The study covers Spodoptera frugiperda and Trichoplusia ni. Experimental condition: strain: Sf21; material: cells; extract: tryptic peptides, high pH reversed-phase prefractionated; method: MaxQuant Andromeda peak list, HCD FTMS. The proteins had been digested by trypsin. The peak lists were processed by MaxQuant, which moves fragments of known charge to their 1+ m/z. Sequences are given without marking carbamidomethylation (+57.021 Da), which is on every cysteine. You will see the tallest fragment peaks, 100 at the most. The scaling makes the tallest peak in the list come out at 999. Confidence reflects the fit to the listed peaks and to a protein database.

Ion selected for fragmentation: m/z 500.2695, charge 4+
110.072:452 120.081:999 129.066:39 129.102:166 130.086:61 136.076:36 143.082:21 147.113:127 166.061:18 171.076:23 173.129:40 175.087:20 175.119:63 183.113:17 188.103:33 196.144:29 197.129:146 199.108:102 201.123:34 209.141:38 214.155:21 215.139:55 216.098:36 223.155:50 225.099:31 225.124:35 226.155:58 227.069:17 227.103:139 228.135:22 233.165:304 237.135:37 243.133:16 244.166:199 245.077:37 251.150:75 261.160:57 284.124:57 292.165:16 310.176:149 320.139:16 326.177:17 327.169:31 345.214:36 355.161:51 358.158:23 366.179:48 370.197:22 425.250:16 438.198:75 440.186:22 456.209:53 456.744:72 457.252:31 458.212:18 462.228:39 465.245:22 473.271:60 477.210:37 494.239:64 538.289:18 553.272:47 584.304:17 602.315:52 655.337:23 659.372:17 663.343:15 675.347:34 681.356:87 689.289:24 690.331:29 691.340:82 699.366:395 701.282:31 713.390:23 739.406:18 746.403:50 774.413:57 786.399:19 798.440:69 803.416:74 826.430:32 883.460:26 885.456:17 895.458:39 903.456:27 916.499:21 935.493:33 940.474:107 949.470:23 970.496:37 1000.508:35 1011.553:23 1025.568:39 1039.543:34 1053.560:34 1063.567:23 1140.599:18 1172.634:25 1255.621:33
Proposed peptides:
  FLNTSHIHLHVPEGATPK: 99%
Modified residues: none
Molecular formula: C91H140N26O25
Monoisotopic mass: 1997.0483 Da
Precursor error: +0.3 ppm
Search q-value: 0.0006
Order not shown by the fragments: F1-L2, N3-L9, G14-A15
Peak labels: 110.07 [H immonium] | 120.08 [F immonium] | 129.07 [int(GA)] | 129.10 [y1-H2O] | 130.09 [y1-NH3] | 147.11 [y1] | 188.10 [int(NT-CO)] | 197.13 [int(VP)] | 199.11 [int(TP)] | 209.14 [int(HV-CO)] | 216.10 [int(NT)] | 223.16 [int(HI-CO)] | 225.10 [int(SH)] | 226.16 [y2-H2O] | 227.10 [int(PE)] | 228.14 [y5-H2O^2] | 233.17 [a2] | 237.14 [int(HV)] | 244.17 [y2] | 251.15 [int(HI)] | 261.16 [b2] | 284.12 [int(PEG)] | 345.21 [y3] | 355.16 [int(PEGA)] | 440.19 [int(NTSH)] | 456.21 [int(PEGAT)] | 473.27 [y5] | 584.30 [y6-H2O] | 602.32 [y6] | 681.36 [y7-H2O] | 699.37 [y7] | 798.44 [y8] | 935.49 [y9] | 1063.57 [b9]